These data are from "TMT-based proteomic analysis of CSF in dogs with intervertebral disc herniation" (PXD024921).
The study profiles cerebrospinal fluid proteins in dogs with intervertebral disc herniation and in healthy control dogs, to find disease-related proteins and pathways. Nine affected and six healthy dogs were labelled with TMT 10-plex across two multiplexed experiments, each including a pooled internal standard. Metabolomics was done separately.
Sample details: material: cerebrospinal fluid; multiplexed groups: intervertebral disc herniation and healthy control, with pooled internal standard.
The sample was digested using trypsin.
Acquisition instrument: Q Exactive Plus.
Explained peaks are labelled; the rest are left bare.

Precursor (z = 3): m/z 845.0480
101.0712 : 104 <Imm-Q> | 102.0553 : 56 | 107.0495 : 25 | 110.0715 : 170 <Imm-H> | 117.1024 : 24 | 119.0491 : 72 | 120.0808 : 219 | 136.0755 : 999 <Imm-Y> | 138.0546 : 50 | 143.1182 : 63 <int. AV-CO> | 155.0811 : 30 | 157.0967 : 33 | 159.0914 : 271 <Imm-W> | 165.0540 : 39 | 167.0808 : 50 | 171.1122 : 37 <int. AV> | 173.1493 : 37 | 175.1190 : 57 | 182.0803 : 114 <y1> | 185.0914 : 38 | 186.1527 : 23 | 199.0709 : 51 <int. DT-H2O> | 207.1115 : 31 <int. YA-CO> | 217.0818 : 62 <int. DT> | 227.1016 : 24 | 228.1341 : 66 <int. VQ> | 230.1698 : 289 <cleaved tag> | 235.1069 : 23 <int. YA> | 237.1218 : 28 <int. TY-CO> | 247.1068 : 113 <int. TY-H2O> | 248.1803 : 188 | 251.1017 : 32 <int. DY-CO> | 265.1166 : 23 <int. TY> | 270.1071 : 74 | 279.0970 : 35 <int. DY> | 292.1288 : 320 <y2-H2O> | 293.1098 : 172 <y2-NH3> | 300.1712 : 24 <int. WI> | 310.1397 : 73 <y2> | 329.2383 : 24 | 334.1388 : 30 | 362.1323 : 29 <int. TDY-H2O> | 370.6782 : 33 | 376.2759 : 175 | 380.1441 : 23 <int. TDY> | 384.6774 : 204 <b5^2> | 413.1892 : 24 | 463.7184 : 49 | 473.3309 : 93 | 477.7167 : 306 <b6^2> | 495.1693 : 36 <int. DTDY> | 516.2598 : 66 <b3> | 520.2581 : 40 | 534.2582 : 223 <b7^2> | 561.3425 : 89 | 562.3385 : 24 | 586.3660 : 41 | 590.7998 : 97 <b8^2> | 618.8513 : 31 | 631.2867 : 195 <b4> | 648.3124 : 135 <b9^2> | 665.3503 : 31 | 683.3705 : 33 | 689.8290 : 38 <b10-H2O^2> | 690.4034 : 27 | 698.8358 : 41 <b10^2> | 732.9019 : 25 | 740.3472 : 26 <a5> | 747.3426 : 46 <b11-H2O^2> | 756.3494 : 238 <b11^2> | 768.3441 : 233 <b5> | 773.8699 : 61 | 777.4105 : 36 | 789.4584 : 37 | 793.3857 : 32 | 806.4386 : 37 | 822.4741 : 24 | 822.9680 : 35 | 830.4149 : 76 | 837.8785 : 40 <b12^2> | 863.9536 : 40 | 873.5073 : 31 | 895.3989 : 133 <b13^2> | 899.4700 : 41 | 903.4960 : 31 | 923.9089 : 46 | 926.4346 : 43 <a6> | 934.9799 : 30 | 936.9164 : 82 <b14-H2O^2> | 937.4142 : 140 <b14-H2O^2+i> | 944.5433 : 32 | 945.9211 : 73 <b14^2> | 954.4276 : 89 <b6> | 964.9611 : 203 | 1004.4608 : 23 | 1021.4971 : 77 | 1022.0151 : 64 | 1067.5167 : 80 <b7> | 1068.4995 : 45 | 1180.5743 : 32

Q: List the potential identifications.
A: [+229.1629]-GNDDHWIIDTDYDTYAVQY, 99%

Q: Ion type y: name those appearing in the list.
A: y1 and y2.